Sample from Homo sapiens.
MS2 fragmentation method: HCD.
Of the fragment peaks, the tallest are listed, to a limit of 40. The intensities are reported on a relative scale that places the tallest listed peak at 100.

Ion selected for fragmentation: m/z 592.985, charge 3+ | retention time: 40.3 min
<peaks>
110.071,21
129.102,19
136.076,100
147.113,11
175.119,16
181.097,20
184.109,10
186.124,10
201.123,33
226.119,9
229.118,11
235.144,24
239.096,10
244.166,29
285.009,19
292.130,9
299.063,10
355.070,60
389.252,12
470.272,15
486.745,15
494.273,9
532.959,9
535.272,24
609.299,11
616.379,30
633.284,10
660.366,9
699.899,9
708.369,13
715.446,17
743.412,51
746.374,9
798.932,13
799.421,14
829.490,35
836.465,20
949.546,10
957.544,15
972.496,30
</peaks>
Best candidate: YQSLQAHLKVDVYGR
ID confidence: very strong, 99%
Mods: none; Elemental formula: C80H125N23O23; Matched intensity: 35%; Observed mass: 1775.933 Da; Stretches of unproven order: Y1-Q2, L4-H7, V12-G14
Matched peaks: 175.12 -> y1+, 494.27 -> y4+, 609.30 -> y5+, 708.37 -> y6+, 836.47 -> y7+, 949.55 -> y8+, 699.90 -> y12++, 743.41 -> y13++, 292.13 -> b2+, 798.93 -> y14-NH3++, 110.07 -> immonium H, 136.08 -> immonium Y